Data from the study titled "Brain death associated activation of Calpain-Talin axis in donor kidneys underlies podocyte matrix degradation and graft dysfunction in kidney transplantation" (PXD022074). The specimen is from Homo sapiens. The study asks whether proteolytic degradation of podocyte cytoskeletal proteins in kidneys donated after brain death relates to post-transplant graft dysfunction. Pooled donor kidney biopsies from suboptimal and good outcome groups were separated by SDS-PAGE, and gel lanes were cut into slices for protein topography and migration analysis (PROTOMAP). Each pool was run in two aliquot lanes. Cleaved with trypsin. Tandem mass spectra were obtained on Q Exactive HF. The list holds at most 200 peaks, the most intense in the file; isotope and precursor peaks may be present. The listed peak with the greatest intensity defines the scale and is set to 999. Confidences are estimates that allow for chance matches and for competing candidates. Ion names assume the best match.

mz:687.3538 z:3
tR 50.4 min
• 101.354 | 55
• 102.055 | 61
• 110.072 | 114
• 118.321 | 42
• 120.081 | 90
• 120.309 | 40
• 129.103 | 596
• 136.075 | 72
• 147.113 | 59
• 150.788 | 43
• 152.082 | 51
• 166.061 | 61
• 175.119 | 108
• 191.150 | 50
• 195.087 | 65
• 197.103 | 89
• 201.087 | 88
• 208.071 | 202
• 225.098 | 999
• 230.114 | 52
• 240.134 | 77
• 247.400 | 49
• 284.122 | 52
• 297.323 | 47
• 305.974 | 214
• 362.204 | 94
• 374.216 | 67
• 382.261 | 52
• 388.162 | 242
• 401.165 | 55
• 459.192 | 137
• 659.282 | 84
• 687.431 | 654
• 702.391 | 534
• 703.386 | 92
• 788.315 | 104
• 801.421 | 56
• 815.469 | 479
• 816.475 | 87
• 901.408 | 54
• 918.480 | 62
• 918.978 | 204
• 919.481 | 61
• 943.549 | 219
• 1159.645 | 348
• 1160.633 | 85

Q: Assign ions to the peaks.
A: 102.055 imm. E, 110.072 imm. H, 136.075 imm. Y, 175.119 y1, 197.103 a2, 201.087 int(AE), 225.098 b2, 374.216 y3, 388.162 b3, 401.165 int(AAEE), 459.192 b4, 659.282 b6, 702.391 y6, 788.315 b7, 801.421 y14^2, 815.469 y7, 816.475 y7 iso1, 901.408 b8, 918.480 y16^2, 1159.645 y10

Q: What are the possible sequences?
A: SHYAAEEISEKLSQLQAR - near certain, 99%

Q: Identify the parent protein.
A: Spectrin beta chain, non-erythrocytic 2 (SPTBN2, O15020), residues 1977 to 1994.

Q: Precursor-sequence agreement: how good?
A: The mass error is +3.0 ppm, as the calculated m/z is 687.3518.